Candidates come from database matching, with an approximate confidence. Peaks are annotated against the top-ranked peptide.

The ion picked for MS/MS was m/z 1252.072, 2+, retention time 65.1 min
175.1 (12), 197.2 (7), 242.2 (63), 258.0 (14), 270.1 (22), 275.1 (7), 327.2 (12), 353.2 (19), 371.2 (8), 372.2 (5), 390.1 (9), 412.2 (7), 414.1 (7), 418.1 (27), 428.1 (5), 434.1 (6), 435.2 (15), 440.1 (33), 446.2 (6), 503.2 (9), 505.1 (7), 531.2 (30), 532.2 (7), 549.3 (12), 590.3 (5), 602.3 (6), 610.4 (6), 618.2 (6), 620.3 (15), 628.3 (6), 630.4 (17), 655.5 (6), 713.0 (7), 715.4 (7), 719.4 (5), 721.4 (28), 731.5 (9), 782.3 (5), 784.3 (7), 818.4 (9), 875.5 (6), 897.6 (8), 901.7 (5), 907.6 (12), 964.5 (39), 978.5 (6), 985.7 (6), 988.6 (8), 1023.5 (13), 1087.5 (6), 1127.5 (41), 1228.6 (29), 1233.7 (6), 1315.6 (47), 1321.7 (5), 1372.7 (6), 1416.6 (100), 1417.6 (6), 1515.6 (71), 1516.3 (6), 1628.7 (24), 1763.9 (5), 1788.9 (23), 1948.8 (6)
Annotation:
| m/z | ion |
|---|---|
| 175.1 | y(1) |
| 435.2 | y(3) |
| 549.3 | y(4) |
| 620.3 | y(5) |
| 721.4 | y(6) |
| 907.6 | y(7) |
| 964.5 | y(8) |
| 1127.5 | y(9) |
| 1228.6 | y(10) |
| 1315.6 | y(11) |
| 1416.6 | y(12) |
| 1515.6 | y(13) |
| 1628.7 | y(14) |
| 1788.9 | y(15) |
| 1948.8 | y(16) |
| 1023.5 | y(17)²⁺ |
| 270.1 | b(2) |
| 371.2 | b(3) |
| 715.4 | b(6) |
| 875.5 | b(7) |
| 988.6 | b(8) |
| 1087.5 | b(9) |
| 418.1 | y(3)-NH3 |
| 531.2 | y(4)-H2O |
| 602.3 | y(5)-H2O |
| 353.2 | b(3)-H2O |
| 440.1 | b(4)-H2O |
| 242.2 | a(2) |
| 1417.6 | y(12)+i |
Candidate sequences:
#1 [Carbamidomethyl]-LVTSPC[Carbamidomethyl]C[Carbamidomethyl]IVTSTYGWTANMER - low

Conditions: Sample origin: Homo sapiens. Sample conditions: strain: HEK293 Flp-In T-REx; material: whole cell lysate; medium: SILAC DMEM high glucose with 10% dialyzed FBS; time: 72 h after siRNA transfection; silac mix: TRABD siRNA versus non-targeting siRNA. The proteins were cleaved with trypsin. Fragmentation: HCD; instrument: Orbitrap Ascend. Fragment masses are of low resolution, good to about 0.5 m/z.